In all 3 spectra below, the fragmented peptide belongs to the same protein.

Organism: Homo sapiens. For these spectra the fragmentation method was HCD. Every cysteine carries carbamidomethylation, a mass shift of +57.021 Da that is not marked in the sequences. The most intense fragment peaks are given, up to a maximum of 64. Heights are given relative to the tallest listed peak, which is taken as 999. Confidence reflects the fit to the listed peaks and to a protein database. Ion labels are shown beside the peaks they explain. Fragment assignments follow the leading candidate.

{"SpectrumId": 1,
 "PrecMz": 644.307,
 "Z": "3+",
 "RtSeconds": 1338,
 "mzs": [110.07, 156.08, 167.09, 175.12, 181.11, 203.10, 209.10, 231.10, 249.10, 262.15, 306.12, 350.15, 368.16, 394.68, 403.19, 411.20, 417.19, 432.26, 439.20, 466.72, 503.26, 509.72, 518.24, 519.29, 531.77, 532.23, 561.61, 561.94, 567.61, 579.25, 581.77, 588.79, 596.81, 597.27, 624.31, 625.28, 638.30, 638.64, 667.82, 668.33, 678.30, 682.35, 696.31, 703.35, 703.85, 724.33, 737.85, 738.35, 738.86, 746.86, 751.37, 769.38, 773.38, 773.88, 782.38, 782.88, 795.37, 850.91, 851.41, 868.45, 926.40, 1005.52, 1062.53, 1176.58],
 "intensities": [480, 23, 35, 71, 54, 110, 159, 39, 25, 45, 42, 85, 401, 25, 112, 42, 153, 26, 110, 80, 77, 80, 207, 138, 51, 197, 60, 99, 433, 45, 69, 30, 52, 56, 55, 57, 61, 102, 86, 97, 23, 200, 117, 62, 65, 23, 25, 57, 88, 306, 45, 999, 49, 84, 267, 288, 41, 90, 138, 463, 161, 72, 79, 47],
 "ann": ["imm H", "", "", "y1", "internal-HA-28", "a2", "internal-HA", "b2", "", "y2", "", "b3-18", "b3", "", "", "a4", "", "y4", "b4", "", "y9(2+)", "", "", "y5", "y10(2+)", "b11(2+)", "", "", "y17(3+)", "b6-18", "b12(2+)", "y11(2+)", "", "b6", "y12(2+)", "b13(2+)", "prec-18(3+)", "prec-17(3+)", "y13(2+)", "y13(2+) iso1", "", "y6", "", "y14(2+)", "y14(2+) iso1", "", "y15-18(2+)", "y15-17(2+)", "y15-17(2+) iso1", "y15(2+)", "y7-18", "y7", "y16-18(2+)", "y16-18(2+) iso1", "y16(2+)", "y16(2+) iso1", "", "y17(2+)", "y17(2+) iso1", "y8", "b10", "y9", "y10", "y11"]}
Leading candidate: TEHASASANGHVSYSAVSR (confidence 99%)

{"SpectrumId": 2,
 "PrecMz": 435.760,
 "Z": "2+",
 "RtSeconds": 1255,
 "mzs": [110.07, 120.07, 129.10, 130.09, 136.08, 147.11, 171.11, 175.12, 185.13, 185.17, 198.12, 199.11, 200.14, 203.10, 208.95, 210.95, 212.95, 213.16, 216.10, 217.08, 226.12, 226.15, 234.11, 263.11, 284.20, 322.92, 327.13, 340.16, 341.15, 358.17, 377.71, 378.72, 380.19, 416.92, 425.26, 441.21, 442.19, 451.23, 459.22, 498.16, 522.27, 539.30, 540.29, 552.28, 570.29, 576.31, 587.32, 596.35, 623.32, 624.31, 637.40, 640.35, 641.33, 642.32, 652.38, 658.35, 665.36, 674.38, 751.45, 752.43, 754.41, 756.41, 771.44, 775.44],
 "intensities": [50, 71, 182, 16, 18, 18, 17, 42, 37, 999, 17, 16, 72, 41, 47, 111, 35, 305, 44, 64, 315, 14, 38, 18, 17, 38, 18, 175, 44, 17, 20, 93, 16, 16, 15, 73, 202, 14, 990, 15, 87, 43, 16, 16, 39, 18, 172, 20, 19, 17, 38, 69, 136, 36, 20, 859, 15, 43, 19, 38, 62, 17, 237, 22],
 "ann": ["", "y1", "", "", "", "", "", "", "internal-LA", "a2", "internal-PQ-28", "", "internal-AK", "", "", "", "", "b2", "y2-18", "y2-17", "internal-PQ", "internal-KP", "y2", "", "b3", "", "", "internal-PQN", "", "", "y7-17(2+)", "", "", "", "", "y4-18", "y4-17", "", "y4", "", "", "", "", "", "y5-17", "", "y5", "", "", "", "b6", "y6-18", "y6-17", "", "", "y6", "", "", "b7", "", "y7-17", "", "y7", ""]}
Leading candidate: VLAKPQNT (confidence 90%)

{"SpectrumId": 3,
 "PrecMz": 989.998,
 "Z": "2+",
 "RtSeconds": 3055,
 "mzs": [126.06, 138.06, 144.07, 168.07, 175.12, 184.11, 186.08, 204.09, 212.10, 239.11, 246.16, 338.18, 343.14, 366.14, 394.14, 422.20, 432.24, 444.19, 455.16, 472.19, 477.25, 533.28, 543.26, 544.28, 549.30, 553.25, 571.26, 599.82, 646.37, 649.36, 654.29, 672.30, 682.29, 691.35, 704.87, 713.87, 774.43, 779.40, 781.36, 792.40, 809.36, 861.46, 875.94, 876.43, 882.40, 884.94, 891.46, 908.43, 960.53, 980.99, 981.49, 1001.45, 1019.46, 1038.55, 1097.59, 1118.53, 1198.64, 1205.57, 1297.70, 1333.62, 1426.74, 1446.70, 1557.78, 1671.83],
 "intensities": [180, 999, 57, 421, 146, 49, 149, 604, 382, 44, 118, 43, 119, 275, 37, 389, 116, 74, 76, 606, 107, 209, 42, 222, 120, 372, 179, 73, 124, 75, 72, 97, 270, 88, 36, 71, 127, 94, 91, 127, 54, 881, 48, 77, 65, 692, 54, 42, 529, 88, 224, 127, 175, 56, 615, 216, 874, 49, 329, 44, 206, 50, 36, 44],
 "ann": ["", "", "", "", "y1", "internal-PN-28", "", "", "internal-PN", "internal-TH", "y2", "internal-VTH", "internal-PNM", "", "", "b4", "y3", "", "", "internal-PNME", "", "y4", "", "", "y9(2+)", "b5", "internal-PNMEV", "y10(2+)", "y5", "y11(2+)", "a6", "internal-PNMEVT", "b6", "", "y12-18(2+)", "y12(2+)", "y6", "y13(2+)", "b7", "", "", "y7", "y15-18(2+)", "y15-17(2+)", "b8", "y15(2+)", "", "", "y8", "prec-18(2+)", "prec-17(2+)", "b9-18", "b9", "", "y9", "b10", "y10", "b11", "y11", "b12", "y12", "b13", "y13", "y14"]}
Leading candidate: (pyro)-QVPNMEVTHVSQLTWAR (confidence 99%)

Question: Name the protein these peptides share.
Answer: Poliovirus receptor (PVR, P15151).

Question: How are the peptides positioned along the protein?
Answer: QVPNMEVTHVSQLTWAR (52-68), VLAKPQNT (141-148), TEHASASANGHVSYSAVSR (385-403).

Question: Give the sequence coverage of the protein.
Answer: They account for 44 of the protein's 417 residues (11%).